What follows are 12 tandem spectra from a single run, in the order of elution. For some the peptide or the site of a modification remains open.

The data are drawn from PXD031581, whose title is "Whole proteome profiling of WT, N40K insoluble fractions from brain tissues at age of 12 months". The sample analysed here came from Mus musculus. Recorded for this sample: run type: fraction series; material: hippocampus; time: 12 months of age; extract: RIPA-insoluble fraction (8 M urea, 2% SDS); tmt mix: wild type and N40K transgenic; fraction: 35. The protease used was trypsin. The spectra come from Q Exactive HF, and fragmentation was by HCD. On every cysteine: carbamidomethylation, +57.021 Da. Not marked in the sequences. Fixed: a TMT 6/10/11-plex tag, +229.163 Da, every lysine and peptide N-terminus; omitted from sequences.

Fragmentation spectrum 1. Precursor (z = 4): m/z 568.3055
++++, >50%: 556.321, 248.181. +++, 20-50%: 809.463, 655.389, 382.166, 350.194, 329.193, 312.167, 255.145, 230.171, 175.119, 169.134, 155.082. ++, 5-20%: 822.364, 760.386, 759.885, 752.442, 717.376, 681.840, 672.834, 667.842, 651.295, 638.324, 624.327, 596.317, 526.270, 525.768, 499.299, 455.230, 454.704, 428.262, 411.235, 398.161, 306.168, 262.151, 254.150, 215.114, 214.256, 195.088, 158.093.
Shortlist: {"HGNRGEP(+15.99)GPAGSVGPVGAVGPR": "likely"}
Assignments: 155.082 -> internal GP, 158.093 -> y1-NH3, 175.119 -> y1, 230.171 -> tag ion, 254.150 -> internal VGP, 255.145 -> y2-NH3, 312.167 -> y3-NH3, 329.193 -> y3, 411.235 -> y4-NH3, 428.262 -> y4, 499.299 -> y5, 525.768 -> b8++, 526.270 -> b8++ isotope, 556.321 -> y6, 638.324 -> b11++, 655.389 -> y7, 672.834 -> b12-H2O++, 681.840 -> b12++, 752.442 -> y8, 759.885 -> b14++, 760.386 -> b14++ isotope, 809.463 -> y9

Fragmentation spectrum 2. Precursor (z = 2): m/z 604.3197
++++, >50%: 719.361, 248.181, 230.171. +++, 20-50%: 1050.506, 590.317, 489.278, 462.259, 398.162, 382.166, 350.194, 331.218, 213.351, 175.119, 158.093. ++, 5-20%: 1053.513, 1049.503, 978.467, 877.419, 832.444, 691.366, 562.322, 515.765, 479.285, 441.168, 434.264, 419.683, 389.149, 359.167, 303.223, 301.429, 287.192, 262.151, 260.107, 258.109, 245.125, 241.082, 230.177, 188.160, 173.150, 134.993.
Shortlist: {"TMQELNSR": "confident"}
Calculated monoisotopic mass: 1206.6230 Da | Error: +1.6 ppm | Explained intensity: 49% | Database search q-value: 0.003 | Protein: Keratin, type I cytoskeletal 9 (KRT9, P35527) | Species: Homo sapiens | Termini: one end was not made by the enzyme
Assignments: 158.093 -> y1-NH3, 175.119 -> y1, 230.171 -> tag ion, 245.125 -> y2-NH3, 262.151 -> y2, 303.223 -> a1, 331.218 -> b1, 359.167 -> y3-NH3, 389.149 -> internal MQE, 434.264 -> a2, 462.259 -> b2, 489.278 -> y4, 562.322 -> a3, 590.317 -> b3, 691.366 -> a4, 719.361 -> b4, 832.444 -> b5, 877.419 -> y7

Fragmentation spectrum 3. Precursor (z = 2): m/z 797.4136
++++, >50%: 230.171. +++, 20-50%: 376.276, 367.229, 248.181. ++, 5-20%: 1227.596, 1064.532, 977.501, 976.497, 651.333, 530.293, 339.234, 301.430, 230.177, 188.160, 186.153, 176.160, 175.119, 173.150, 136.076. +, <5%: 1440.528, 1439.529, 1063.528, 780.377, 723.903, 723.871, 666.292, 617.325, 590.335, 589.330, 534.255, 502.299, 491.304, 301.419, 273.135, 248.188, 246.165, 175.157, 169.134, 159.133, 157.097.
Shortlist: {"HYSPVECDK selected as M+1": "confident"}
Calculated monoisotopic mass: 1591.8070 Da | Explained intensity: 65% | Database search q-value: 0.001 | Protein: Disks large homolog 2 (Dlg2, Q91XM9) | Species: Mus musculus
Assignments: 136.076 -> Y immonium, 230.171 -> tag ion, 339.234 -> a1, 367.229 -> b1, 376.276 -> y1, 491.304 -> y2, 502.299 -> a2, 530.293 -> b2, 589.330 -> a3, 590.335 -> a3 isotope, 617.325 -> b3, 651.333 -> y3, 780.377 -> y4, 976.497 -> y6, 977.501 -> y6 isotope, 1063.528 -> y7, 1064.532 -> y7 isotope

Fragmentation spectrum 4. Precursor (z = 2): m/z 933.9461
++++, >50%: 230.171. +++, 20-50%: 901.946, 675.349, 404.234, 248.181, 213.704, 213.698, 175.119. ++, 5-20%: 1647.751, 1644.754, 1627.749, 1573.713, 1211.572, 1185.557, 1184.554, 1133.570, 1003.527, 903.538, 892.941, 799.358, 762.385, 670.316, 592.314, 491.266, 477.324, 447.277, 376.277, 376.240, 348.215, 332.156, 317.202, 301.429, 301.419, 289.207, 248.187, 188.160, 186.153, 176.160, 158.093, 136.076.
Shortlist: {"SSSTM(+15.99)SLQEYGTSSR selected as M+1": "confident"}
Calculated monoisotopic mass: 1864.8676 Da | Explained intensity: 47% | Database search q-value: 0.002 | Protein: Sorbin and SH3 domain-containing protein 1 (Sorbs1, Q62417) | Species: Mus musculus
Assignments: 136.076 -> Y immonium, 158.093 -> y1-NH3, 175.119 -> y1, 230.171 -> tag ion, 289.207 -> a1, 317.202 -> b1, 332.156 -> y3-NH3, 376.240 -> a2, 404.234 -> b2, 491.266 -> b3, 592.314 -> b4, 670.316 -> y6, 675.349 -> b5-CH4SO, 762.385 -> b6-CH4SO, 799.358 -> y7, 1003.527 -> b8-CH4SO

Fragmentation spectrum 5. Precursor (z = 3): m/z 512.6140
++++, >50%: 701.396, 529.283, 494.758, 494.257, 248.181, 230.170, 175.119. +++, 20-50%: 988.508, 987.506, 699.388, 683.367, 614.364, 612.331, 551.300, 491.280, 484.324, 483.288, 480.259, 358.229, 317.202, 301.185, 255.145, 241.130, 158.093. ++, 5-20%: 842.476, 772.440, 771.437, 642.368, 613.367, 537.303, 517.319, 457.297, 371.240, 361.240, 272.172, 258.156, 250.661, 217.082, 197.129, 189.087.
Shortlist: {"NREAASELLM(+15.99)R selected as M+1": "possible"}
Assignments: 158.093 -> y1-NH3, 175.119 -> y1, 230.170 -> tag ion, 250.661 -> b2++, 258.156 -> y2-CH4SO, 371.240 -> y3-CH4SO, 483.288 -> b2-NH3, 484.324 -> y4-CH4SO, 494.257 -> b7++, 494.758 -> b7++ isotope, 612.331 -> b3-NH3, 613.367 -> y5-CH4SO, 683.367 -> b4-NH3, 771.437 -> b5, 772.440 -> b5 isotope, 842.476 -> y8-CH4SO, 987.506 -> b7, 988.508 -> b7 isotope

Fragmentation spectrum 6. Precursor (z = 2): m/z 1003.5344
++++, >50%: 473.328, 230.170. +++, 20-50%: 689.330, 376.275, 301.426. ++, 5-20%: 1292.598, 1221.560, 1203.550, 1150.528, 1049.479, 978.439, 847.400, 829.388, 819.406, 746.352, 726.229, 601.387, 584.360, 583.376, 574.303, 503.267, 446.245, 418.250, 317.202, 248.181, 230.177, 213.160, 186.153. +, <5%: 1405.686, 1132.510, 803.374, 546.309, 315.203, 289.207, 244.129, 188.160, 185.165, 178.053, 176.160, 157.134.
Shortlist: {"SEGAN(+0.98)GTMATAAIQPK": "confident"}
Calculated monoisotopic mass: 2005.0556 Da | Error: -0.7 ppm | Explained intensity: 83% | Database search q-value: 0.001 | Protein: SH3 domain-containing kinase-binding protein 1 (Sh3kbp1, Q8R550) | Species: Mus musculus
Assignments: 230.170 -> tag ion, 244.129 -> internal ATA, 289.207 -> a1, 317.202 -> b1, 376.275 -> y1, 418.250 -> a2, 446.245 -> b2, 473.328 -> y2, 503.267 -> b3, 546.309 -> a4, 574.303 -> b4, 583.376 -> y3-H2O, 584.360 -> y3-NH3, 601.387 -> y3, 689.330 -> b5, 746.352 -> b6, 819.406 -> a7, 829.388 -> b7-H2O, 847.400 -> b7, 978.439 -> b8, 1049.479 -> b9, 1132.510 -> b10-H2O, 1150.528 -> b10, 1203.550 -> b11-H2O, 1221.560 -> b11, 1292.598 -> b12, 1405.686 -> b13

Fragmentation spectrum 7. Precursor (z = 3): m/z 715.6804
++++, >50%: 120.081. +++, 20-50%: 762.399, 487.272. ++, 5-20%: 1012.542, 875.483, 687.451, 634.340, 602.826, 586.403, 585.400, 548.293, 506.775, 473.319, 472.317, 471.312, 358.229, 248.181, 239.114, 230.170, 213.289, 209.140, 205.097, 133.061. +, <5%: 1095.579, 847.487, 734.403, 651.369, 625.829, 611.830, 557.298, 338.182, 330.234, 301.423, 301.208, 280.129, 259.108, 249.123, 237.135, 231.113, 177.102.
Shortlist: {"AADFQLHTHVNDGTEFGG": "confident"}
Calculated monoisotopic mass: 2144.0126 Da | Error: +3.2 ppm | Explained intensity: 71% | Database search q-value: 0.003 | Protein: Non-selective voltage-gated ion channel VDAC3 (Vdac3, Q60931) | Species: Mus musculus | Termini: one end was not made by the enzyme
Assignments: 120.081 -> F immonium, 133.061 -> y2, 177.102 -> internal FG-CO, 205.097 -> internal FG, 209.140 -> internal HV-CO, 230.170 -> tag ion, 237.135 -> internal HV, 239.114 -> internal HT, 280.129 -> y3, 301.208 -> b1, 338.182 -> internal THV, 487.272 -> b3, 506.775 -> b7++, 548.293 -> b8-H2O++, 557.298 -> b8++, 625.829 -> b9++, 634.340 -> b4, 734.403 -> a5, 762.399 -> b5, 847.487 -> a6, 875.483 -> b6, 1012.542 -> b7, 1095.579 -> b8-H2O

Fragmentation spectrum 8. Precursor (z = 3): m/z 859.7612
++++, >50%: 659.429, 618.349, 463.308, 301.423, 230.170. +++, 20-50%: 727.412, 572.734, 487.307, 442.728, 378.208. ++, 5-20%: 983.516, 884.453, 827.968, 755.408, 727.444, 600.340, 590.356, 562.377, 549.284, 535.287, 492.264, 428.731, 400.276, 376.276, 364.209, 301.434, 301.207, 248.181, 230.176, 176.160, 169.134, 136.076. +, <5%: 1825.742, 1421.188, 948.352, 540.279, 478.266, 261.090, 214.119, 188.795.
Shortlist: {"AVSMHEVNMEMAENDPVSK selected as M+1": "confident"}
Calculated monoisotopic mass: 2575.2486 Da | Explained intensity: 77% | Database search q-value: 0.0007
Assignments: 214.119 -> internal VN, 230.170 -> tag ion, 261.090 -> internal ME, 301.207 -> b1, 376.276 -> y1, 378.208 -> b5++, 400.276 -> b2, 442.728 -> b6++, 463.308 -> y2, 487.307 -> b3, 492.264 -> b7++, 540.279 -> b8-H2O++, 549.284 -> b8++, 562.377 -> y3, 590.356 -> a4, 600.340 -> b4-H2O, 618.349 -> b4, 659.429 -> y4, 727.412 -> a5, 755.408 -> b5, 884.453 -> b6, 983.516 -> b7

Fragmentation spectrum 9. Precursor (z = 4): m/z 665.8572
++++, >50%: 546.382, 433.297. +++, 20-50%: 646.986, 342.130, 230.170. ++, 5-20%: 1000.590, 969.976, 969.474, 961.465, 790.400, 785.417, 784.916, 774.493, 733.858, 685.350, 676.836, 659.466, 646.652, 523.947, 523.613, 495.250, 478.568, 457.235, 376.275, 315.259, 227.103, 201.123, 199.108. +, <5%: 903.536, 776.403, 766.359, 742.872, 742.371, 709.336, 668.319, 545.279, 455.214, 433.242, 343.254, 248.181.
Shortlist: {"LM(+15.99)EREERENN(+0.98)LPEDILGK": "unlikely", "LM(+15.99)EREEREN(+0.98)NLPEDILGK": "unlikely", "LM(+15.99)EREER(+0.98)ENNLPEDILGK": "unlikely", "LM(+15.99)EREERENNLPEDILGK selected as M+1": "unlikely"}
Protein: Disks large-associated protein 1 (Dlgap1, Q9D415) | Species: Mus musculus
Assignments, taking the likeliest candidate: 199.108 -> internal PE-CO, 227.103 -> internal PE, 230.170 -> tag ion, 315.259 -> a1, 342.130 -> internal PED, 343.254 -> b1, 376.275 -> y1, 433.297 -> y2, 455.214 -> internal N(+0.98)LPE, 546.382 -> y3, 659.466 -> y4, 774.493 -> y5, 903.536 -> y6, 1000.590 -> y7

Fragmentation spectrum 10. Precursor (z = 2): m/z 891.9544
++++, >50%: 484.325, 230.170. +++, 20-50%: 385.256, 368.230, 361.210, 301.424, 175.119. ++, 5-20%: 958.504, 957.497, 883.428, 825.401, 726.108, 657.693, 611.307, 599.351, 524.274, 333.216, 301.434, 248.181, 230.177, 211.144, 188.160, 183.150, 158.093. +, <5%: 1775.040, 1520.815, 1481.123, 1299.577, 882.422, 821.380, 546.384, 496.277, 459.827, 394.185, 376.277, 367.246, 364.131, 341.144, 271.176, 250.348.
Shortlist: {"MYSVDGVSDDVPIR selected as M+1": "confident"}
Calculated monoisotopic mass: 1780.8868 Da | Explained intensity: 78% | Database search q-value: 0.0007 | Protein: NMDA receptor synaptonuclear signaling and neuronal migration factor (Nsmf, Q99NF2) | Species: Mus musculus
Assignments: 158.093 -> y1-NH3, 175.119 -> y1, 183.150 -> internal PI-CO, 211.144 -> internal PI, 230.170 -> tag ion, 271.176 -> y2-NH3, 333.216 -> a1, 361.210 -> b1, 367.246 -> y3-H2O, 368.230 -> y3-NH3, 385.256 -> y3, 484.325 -> y4, 496.277 -> a2, 524.274 -> b2, 599.351 -> y5, 611.307 -> b3, 825.401 -> b5, 882.422 -> b6, 883.428 -> b6 isotope, 957.497 -> y9, 958.504 -> y9 isotope

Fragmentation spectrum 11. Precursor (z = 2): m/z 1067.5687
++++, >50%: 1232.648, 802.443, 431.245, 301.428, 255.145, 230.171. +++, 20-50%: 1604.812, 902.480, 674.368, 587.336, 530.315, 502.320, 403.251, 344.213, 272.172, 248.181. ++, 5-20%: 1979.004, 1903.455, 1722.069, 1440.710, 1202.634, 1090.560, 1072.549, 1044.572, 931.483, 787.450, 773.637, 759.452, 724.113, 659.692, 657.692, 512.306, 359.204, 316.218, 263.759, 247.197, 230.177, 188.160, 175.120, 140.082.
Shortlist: {"NSVGSLDSTIEGSVISSPR": "confident"}
Calculated monoisotopic mass: 2133.1116 Da | Error: +5.3 ppm | Explained intensity: 76% | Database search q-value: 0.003 | Protein: IQ motif and SEC7 domain-containing protein 2 (Iqsec2, Q5DU25) | Species: Mus musculus
Assignments: 175.120 -> y1, 230.171 -> tag ion, 255.145 -> y2-NH3, 272.172 -> y2, 316.218 -> a1, 344.213 -> b1, 359.204 -> y3, 403.251 -> a2, 431.245 -> b2, 502.320 -> a3, 512.306 -> b3-H2O, 530.315 -> b3, 587.336 -> b4, 674.368 -> b5, 759.452 -> a6, 787.450 -> b6, 802.443 -> y8, 902.480 -> b7, 931.483 -> y9, 1044.572 -> y10, 1072.549 -> b9-H2O, 1090.560 -> b9, 1232.648 -> y12, 1604.812 -> y16

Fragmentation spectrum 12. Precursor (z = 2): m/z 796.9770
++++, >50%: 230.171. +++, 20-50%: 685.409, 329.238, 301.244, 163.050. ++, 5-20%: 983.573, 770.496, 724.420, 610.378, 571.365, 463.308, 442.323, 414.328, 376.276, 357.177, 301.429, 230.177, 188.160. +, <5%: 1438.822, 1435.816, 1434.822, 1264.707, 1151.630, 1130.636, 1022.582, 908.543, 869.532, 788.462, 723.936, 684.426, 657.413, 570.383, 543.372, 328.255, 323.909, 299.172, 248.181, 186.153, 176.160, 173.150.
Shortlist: {"VIQ(+0.98)NLANFSK": "probable"}
Calculated monoisotopic mass: 1591.9339 Da | Error: +3.5 ppm | Explained intensity: 78% | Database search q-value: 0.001 | Protein: Ras/Rap GTPase-activating protein SynGAP (Syngap1, F6SEU4) | Species: Mus musculus
Assignments: 230.171 -> tag ion, 299.172 -> internal NLA, 301.244 -> a1, 329.238 -> b1, 357.177 -> internal IQ(+0.98)N, 376.276 -> y1, 414.328 -> a2, 442.323 -> b2, 463.308 -> y2, 543.372 -> a3, 571.365 -> b3, 610.378 -> y3, 657.413 -> a4, 685.409 -> b4, 724.420 -> y4, 788.462 -> parent-NH3++, 869.532 -> b6, 908.543 -> y6, 983.573 -> b7, 1022.582 -> y7, 1130.636 -> b8, 1151.630 -> y8, 1264.707 -> y9